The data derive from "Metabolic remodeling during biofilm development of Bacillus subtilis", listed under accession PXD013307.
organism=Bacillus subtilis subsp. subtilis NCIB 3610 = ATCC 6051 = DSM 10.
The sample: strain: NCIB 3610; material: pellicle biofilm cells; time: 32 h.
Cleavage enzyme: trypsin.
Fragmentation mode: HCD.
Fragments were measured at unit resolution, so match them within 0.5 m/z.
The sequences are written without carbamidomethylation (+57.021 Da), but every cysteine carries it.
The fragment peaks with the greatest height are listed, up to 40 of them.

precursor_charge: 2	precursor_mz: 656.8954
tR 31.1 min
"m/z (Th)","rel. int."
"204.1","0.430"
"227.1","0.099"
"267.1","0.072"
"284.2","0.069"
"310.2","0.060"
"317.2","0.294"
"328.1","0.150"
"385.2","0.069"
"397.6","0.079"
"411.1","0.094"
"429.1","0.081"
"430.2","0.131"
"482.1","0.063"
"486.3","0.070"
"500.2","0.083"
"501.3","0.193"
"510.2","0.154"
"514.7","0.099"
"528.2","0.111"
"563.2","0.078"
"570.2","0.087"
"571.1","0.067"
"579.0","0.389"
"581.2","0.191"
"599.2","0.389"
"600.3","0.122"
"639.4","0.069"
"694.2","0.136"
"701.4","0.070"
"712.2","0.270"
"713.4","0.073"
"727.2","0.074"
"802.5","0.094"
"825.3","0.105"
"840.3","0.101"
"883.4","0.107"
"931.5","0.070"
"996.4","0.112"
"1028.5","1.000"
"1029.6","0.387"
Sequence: GVKPETTVAIIGK
P(correct): 99%
Modified residues: none | Chemical formula: C59H105N15O18 | Monoisotopic mass: 1311.7762 Da | Intensity explained: 57% | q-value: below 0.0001 | From protein: Plipastatin synthase subunit D (ppsD, P94459) | Neutral mass: 1311.776 Da
Fragment ions: 204.1 y2+; 267.1 b3-H2O+; 317.2 y3+; 430.2 y4+; 501.3 y5+; 514.7 y10++; 579.0 y11++; 600.3 y6+; 701.4 y7+; 713.4 b7+; 802.5 y8+; 883.4 b9+; 931.5 y9+; 996.4 b10+; 1028.5 y10+; 1029.6 y10+ isotope